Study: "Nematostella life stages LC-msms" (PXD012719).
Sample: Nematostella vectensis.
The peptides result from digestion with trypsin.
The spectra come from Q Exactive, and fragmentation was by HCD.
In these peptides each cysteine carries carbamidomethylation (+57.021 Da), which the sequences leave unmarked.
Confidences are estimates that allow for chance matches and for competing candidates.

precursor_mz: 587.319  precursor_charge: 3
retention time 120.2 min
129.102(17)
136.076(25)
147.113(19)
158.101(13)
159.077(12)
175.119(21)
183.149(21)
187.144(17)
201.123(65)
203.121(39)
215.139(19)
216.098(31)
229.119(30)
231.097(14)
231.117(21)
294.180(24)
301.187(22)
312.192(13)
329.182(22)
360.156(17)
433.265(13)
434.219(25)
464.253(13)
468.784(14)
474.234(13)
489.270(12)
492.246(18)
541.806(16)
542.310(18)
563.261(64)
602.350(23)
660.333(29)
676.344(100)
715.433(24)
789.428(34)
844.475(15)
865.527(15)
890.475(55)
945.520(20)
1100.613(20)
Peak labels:
| m/z | ion |
|---|---|
| 136.076 | immonium Y |
| 159.077 | b2 |
| 175.119 | y1 |
| 187.144 | int LT-CO |
| 215.139 | int LT |
| 216.098 | b3 |
| 294.180 | int PLT-H2O |
| 301.187 | a4 |
| 312.192 | int PLT |
| 329.182 | b4 |
| 434.219 | y3 |
| 464.253 | a5 |
| 474.234 | b5-H2O |
| 492.246 | b5 |
| 541.806 | y9-H2O++ |
| 542.310 | y9-H2O++ isotope |
| 563.261 | y4 |
| 660.333 | b7 |
| 676.344 | y5 |
| 789.428 | y6 |
| 890.475 | y7 |
| 1100.613 | y9 |
Match: TGGLYPAPLTIIECVR - 0.99
PTMs: only the fixed ones
Calculated monoisotopic mass: 1758.9338 Da
Matched intensity: 61%
Protein match: enoyl-CoA hydratase (NEMVEDRAFT_v1g189124, A7SF39)
Residues: 305-320
Protein's organism: Nematostella vectensis
Stretches of unproven order: T1-G2, P6-A7, P8-L9, C14-V15